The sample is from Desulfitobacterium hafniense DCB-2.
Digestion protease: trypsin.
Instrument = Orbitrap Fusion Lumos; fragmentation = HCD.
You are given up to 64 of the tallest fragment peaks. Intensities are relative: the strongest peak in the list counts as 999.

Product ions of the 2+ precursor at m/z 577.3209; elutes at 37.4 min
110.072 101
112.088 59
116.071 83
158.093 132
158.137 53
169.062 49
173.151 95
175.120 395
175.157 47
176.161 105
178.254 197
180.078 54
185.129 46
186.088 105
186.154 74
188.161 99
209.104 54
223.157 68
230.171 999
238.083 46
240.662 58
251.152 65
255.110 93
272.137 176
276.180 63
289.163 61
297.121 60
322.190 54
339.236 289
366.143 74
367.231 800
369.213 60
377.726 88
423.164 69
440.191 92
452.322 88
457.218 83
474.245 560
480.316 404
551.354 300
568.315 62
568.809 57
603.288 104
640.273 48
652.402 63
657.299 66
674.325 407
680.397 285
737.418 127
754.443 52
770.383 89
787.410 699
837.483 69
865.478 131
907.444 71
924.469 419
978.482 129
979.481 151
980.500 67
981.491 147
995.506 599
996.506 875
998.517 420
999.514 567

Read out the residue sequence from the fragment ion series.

With a charge of 2+, the precursor at m/z 577.3209 amounts to 1152.627 Da as a neutral molecule.

y series, C-terminal residue first, counted from water plus a proton (19.018):
y1 175.120: +156.102 = R
y2 289.163: +114.043 = N
y4 474.245: +185.082 = a gap consistent with A + N, or G + Q
y5 603.288: +129.043 = E
y6 674.325: +71.037 = A
y7 787.410: +113.085 = L/I
Remaining mass between the last y ion and MH+: 366.22 = H with the terminal +229.16

We read the b series from the N-terminus, starting from a proton (1.007):
b1 367.231: +366.224 = H with the terminal +229.16
b2 480.316: +113.085 = L/I
b3 551.354: +71.038 = A
b4 680.397: +129.043 = E
b5 737.418: +57.021 = G
b6 865.478: +128.060 = Q
Last b -> MH+ - H2O (whole peptide): 270.15 = a gap consistent with N + R

The matched peptide is [TMT6plex]-HLAEGQNR, calculated mass 1152.620 Da. Telling L from I takes more than these masses.

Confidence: 0.99
Fragment matches:
m/z 175.120: y1+ +R
m/z 289.163: y2+ +N
m/z 474.245: y4+ +GQ
m/z 603.288: y5+ +E
m/z 674.325: y6+ +A
m/z 787.410: y7+ +L
m/z 367.231: b1+ +[TMT6plex]-H
m/z 480.316: b2+ +L
m/z 551.354: b3+ +A
m/z 680.397: b4+ +E
m/z 737.418: b5+ +G
m/z 369.213: b5++
m/z 865.478: b6+ +Q
m/z 158.093: y1-NH3+
m/z 272.137: y2-NH3+
m/z 457.218: y4-NH3+
m/z 657.299: y6-NH3+
m/z 770.383: y7-NH3+
m/z 339.236: a1+
m/z 452.322: a2+
m/z 652.402: a4+
m/z 837.483: a6+
m/z 568.315: parent-H2O++
m/z 568.809: parent-NH3++
m/z 185.129: internal LA
m/z 186.088: internal GQ
m/z 110.072: immonium H
m/z 112.088: immonium R-NH3
m/z 230.171: tag ion